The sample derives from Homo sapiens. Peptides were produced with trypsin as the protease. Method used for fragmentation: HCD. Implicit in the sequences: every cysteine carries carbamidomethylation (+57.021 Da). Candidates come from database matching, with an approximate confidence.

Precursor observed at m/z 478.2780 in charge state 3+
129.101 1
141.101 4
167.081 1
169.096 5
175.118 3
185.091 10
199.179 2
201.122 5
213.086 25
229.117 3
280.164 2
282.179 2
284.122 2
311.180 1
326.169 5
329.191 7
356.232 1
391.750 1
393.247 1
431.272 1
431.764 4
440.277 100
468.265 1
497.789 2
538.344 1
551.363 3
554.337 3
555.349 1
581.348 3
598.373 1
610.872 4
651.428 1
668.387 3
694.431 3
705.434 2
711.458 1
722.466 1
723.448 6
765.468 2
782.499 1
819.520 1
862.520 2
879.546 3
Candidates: {"PDIIDPAILRPGR": "fair", "PDILDPALLRPGR": "speculative", "PDLIDPALLRPGR": "speculative", "PDLLDPALLRPGR": "speculative"}
Observed mass: 1431.812 Da
Identified fragments, assuming the first: 440.277 y8++, 213.086 b2, 185.091 a2, 329.191 y3, 326.169 b3, 201.122 internal-DI-CO, 169.096 internal-PA, 141.101 internal-PA-CO, 610.872 y11++, 431.764 y8-NH3++, 581.348 y5-NH3, 694.431 y6-NH3, 554.337 y10++, 668.387 y12++, 175.118 y1, 229.117 internal-DI, 879.546 y8, 551.363 internal-PAILR, 497.789 y9++, 282.179 internal-PAI, 765.468 y7-NH3, 862.520 y8-NH3, 284.122 internal-DPA, 598.373 y5, 468.265 y4-NH3, 711.458 y6, 356.232 y6++, 782.499 y7, 311.180 y3-H2O, 391.750 y7++